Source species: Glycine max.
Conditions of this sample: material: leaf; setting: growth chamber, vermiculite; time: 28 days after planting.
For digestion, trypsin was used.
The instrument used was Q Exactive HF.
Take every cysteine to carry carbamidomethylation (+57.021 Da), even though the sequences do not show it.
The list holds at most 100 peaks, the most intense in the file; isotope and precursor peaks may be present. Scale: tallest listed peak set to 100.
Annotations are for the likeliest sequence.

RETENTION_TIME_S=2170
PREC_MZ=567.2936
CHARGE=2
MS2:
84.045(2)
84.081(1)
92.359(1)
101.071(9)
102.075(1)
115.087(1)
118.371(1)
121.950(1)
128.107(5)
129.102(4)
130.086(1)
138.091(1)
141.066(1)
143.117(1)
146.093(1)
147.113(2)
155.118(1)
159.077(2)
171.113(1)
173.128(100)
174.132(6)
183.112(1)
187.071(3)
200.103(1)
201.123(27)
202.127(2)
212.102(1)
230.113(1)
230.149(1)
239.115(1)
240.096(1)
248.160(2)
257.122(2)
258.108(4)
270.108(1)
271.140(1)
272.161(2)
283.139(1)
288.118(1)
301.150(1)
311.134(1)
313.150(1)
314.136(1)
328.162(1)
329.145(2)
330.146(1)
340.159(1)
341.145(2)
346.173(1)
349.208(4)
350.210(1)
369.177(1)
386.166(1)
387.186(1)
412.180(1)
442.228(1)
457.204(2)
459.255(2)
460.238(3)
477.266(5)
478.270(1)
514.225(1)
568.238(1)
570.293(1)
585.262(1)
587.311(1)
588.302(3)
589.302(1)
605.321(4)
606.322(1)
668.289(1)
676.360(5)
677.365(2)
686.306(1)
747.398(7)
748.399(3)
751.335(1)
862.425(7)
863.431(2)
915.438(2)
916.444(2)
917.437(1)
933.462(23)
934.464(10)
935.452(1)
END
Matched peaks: 147.11 is y_1+ +K, 248.16 is y_2+ +T, 349.21 is y_3+ +T, 477.27 is y_4+ +Q, 605.32 is y_5+ +Q, 676.36 is y_6+ +A, 747.40 is y_7+ +A, 862.43 is y_8+ +D, 933.46 is y_9+ +A, 201.12 is b_2+ +TV, 272.16 is b_3+ +A, 387.19 is b_4+ +D, 129.10 is y_1-H2O+, 130.09 is y_1-NH3+, 230.15 is y_2-H2O+, 459.26 is y_4-H2O+, 460.24 is y_4-NH3+, 587.31 is y_5-H2O+, 588.30 is y_5-NH3+, 916.44 is y_9-NH3+, 183.11 is b_2-H2O+, 369.18 is b_4-H2O+, 173.13 is a_2+, 143.12 is int VA-CO, 159.08 is int AD-CO, 171.11 is int VA, 187.07 is int AD, 200.10 is int AQ, 212.10 is int QT-H2O, 230.11 is int QT, 257.12 is int QQ, 258.11 is int ADA, 271.14 is int AAQ, 328.16 is int AQQ, 329.15 is int ADAA, 386.17 is int DAAQ, 84.05 is imm Q-NH3, 84.08 is imm K-NH3, 101.07 is imm Q, 102.08 is imm Q isotope, 174.13 is a_2+ isotope, 202.13 is b_2+ isotope, 330.15 is int ADAA isotope, 350.21 is y_3+ isotope, 478.27 is y_4+ isotope, 589.30 is y_5-NH3+ isotope, 606.32 is y_5+ isotope, 677.37 is y_6+ isotope, 748.40 is y_7+ isotope, 863.43 is y_8+ isotope, 934.46 is y_9+ isotope
Candidates, best first: {"TVADAAQQTTK": "confident, 99%"}
Modified residues: none; Molecular formula: C46H80N14O19; Precursor error: +0.2 ppm; Explained intensity: 91%; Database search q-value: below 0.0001; Observed mass: 1132.573 Da